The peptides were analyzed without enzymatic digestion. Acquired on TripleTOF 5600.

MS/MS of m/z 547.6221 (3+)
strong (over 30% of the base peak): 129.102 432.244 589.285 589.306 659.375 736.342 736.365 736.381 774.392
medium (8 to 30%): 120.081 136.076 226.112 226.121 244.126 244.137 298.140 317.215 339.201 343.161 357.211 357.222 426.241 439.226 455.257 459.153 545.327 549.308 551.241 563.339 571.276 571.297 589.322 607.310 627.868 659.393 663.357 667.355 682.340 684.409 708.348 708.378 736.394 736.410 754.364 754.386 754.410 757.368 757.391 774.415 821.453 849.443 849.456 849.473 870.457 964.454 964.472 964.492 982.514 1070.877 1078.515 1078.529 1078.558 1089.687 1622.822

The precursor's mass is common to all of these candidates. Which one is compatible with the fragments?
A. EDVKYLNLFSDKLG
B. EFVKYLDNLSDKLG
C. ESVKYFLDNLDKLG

The answer is C.

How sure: confident
Explained peaks:
- Imm-F, 120.081
- Imm-Y, 136.076
- int. DK, 244.126
- b3-H2O, 298.140
- y3, 317.215
- int. LDN, 343.161
- int. LDK, 357.211
- b4-H2O, 426.241
- y4, 432.244
- int. KYF, 439.226
- y5, 545.327
- b5-H2O, 589.306
- b5, 607.310
- y6, 659.375
- y11++, 663.357
- b6-H2O, 736.365
- b6, 754.386
- y7-NH3, 757.368
- y7, 774.392
- b13-H2O++, 774.415
- b7-H2O, 849.456
- y8-NH3, 870.457
- b8-H2O, 964.472
- b8, 982.514
- b9-H2O, 1078.515